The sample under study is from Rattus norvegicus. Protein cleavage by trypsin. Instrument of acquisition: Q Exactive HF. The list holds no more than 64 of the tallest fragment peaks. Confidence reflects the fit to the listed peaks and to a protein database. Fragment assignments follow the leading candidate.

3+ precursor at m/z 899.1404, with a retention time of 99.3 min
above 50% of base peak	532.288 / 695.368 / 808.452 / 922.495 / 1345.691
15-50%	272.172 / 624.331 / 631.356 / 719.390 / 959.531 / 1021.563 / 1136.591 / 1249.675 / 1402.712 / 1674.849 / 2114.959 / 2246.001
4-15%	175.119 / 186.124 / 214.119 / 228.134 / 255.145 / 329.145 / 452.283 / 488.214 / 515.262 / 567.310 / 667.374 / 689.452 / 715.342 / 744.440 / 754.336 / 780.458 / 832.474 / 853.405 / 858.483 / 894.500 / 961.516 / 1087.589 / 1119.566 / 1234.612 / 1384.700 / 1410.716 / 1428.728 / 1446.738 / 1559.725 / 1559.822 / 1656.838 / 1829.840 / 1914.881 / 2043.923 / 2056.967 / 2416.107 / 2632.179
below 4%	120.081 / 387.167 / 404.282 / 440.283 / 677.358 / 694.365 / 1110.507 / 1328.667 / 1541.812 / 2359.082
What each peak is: y1 at 175.119 | y2 at 272.172 | y4 at 532.288 | y5 at 631.356 | y6 at 744.440 | y7 at 858.483 | y8 at 959.531 | y9 at 1087.589 | y11 at 1345.691 | y12 at 1446.738 | y13 at 1559.822 | y14 at 1674.849 | b1 at 452.283 | b2 at 567.310 | b3 at 624.331 | b4 at 695.368 | b5 at 808.452 | b6 at 922.495 | b7 at 1021.563 | b8 at 1136.591 | b9 at 1249.675 | y2-NH3 at 255.145 | y4-NH3 at 515.262 | y11-NH3 at 1328.667 | y12-H2O at 1428.728 | y13-H2O at 1541.812 | y14-H2O at 1656.838 | b4-H2O at 677.358 | b8-NH3 at 1119.566 | a4 at 667.374 | a5 at 780.458 | a6 at 894.500 | NV-CO internal at 186.124 | NV internal at 214.119 | LN internal at 228.134 | NVD internal at 329.145 | E(-h2o)FQ internal at 387.167 | TE(-h2o)FQ internal at 488.214 | imm. F at 120.081
Sequences that fit:
  (tmtpro)-FDGALNVDLTE(-h2o)FQTNLVPYPR - 0.85
Molecular formula: C118[13C]7H188N28[15N]2O36
Monoisotopic mass: 2694.3978 Da
Mass error: +0.6 ppm
Share of listed intensity explained: 76%
Backbone bonds with an ion: 18 of 20
Precursor neutral mass: 2694.399 Da
Order taken from the database: E11-F12, P18-Y19